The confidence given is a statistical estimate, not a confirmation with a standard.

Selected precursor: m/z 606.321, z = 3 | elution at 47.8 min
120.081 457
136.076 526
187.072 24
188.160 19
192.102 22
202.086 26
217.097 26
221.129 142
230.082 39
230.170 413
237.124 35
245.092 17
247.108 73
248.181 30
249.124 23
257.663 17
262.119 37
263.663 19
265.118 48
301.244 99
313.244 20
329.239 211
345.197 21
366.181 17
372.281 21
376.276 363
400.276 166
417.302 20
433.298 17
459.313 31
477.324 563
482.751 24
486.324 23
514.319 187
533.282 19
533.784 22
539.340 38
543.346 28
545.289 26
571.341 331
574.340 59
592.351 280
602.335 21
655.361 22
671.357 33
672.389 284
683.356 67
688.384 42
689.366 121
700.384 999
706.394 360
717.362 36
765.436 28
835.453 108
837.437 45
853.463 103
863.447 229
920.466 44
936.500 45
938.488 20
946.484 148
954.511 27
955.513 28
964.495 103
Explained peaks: 376.276 y1 +K[TMT6plex], 477.324 y2 +T, 592.351 y3 +D, 706.394 y4 +N, 853.463 y5 +F, 954.511 y6 +T, 329.239 b1 +[TMT6plex]-V, 400.276 b2 +A, 514.319 b3 +N, 571.341 b4 +G, 700.384 b5 +E, 863.447 b6 +Y, 964.495 b7 +T, 459.313 y2-H2O, 574.340 y3-H2O, 688.384 y4-H2O, 689.366 y4-NH3, 835.453 y5-H2O, 936.500 y6-H2O, 683.356 b5-NH3, 946.484 b7-H2O, 301.244 a1, 372.281 a2, 486.324 a3, 543.346 a4, 672.389 a5, 187.072 int(GE), 221.129 int(TF-CO), 237.124 int(YT-CO), 247.108 int(YT-H2O), 249.124 int(TF), 262.119 int(FN), 265.118 int(YT), 120.081 imm(F), 136.076 imm(Y), 230.170 tag ion, 955.513 y6 iso1
Top hit: [TMT6plex]-VANGEYTFNDTK[TMT6plex], probability 99%
Mods: a TMT 6/10/11-plex tag on the N-terminus and a TMT 6/10/11-plex tag on K12
Molecular formula: C75[13C]8H127N17[15N]2O26
Matched intensity: 91%
Stretches of unproven order: none

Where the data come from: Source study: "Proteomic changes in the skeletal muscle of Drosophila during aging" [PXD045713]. Sample source (organism): Drosophila melanogaster. Experimental condition: run type: fraction series; strain: w1118; material: thorax (skeletal muscle), male; mixed conditions: age 1 week and 8 weeks; fraction: 14. The sample was digested using trypsin. These are HCD spectra acquired on Orbitrap Fusion.